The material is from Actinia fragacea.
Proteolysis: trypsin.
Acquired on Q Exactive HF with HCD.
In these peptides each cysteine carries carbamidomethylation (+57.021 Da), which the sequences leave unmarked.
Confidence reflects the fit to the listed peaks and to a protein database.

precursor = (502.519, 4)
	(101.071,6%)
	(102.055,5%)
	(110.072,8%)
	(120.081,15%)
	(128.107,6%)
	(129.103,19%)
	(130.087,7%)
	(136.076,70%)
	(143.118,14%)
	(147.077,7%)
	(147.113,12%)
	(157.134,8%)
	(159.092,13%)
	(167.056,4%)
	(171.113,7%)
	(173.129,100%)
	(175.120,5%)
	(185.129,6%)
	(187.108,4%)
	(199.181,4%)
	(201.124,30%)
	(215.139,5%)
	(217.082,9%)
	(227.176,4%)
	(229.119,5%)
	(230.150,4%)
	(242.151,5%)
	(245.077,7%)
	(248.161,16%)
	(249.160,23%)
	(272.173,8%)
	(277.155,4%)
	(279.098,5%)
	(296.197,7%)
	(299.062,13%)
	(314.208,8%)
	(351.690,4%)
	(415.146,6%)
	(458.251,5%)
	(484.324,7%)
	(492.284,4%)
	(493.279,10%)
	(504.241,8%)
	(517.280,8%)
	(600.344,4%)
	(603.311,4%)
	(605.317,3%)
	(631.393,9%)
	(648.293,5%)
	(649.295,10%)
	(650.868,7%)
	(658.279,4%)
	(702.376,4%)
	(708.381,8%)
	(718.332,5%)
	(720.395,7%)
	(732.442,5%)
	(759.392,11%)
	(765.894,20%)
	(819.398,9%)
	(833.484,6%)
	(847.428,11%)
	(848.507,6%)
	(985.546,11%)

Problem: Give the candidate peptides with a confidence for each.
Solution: SILYDDTTIHKVEMITK
Posterior probability: 0.99

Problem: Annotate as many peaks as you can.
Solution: 102.055 [immonium E]; 110.072 [immonium H]; 129.103 [y1-H2O]; 130.087 [y1-NH3]; 136.076 [immonium Y]; 147.113 [y1]; 173.129 [a2]; 199.181 [IL-CO internal]; 201.124 [b2]; 215.139 [TI internal]; 217.082 [DT internal]; 227.176 [IL internal]; 229.119 [VE internal]; 230.150 [y2-H2O]; 248.161 [y2]; 249.160 [LY-CO internal]; 277.155 [LY internal]; 279.098 [YD internal]; 296.197 [b3-H2O]; 314.208 [b3]; 492.284 [y4]; 493.279 [y8(2+)]; 600.344 [y10(2+)]; 603.311 [y5-H2O]; 650.868 [y11(2+)]; 708.381 [y12(2+)]; 720.395 [y6]; 765.894 [y13(2+)]; 847.428 [y14(2+)]; 985.546 [y8]

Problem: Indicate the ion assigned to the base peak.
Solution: m/z 173.129 is assigned as a2, that is, the first 2 residues (SI), charge 1+, minus CO.